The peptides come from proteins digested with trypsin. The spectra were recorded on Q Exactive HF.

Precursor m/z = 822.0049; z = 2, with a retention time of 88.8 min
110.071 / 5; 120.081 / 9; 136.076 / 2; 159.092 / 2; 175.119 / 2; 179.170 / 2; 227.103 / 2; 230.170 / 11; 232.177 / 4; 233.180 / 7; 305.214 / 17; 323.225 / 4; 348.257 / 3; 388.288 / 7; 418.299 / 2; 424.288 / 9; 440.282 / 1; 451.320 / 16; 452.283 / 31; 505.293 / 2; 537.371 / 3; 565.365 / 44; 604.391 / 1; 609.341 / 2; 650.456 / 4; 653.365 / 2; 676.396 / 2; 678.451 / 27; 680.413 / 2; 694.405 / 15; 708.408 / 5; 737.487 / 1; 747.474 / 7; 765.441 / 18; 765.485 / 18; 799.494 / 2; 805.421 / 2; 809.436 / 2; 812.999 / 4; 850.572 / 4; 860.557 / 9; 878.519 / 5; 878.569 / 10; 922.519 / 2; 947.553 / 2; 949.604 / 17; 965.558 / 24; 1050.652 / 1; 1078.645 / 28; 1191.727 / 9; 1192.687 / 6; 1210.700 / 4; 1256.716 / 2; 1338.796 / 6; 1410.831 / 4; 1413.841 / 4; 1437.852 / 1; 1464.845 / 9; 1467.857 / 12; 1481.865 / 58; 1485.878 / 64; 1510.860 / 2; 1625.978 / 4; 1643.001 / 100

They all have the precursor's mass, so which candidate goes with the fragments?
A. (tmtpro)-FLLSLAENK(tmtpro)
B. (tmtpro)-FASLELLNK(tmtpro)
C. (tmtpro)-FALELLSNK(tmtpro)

Option A. Matching b and y ions: 14 for A, 8 for B and 10 for C.

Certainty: 99%
What each peak is:
imm. F	120.081
cleaved tag	305.214
a(1)	424.288
y(1)	451.320
b(1)	452.283
a(2)	537.371
b(2)	565.365
a(3)	650.456
y(3)-H2O	676.396
b(3)	678.451
y(3)	694.405
a(4)	737.487
b(4)-H2O	747.474
y(4)	765.441
b(4)	765.485
prec-H2O²⁺	812.999
a(5)	850.572
b(5)-H2O	860.557
y(5)	878.519
b(5)	878.569
y(6)-H2O	947.553
b(6)	949.604
y(6)	965.558
a(7)	1050.652
b(7)	1078.645
y(8)	1191.727
b(8)	1192.687
prec	1643.001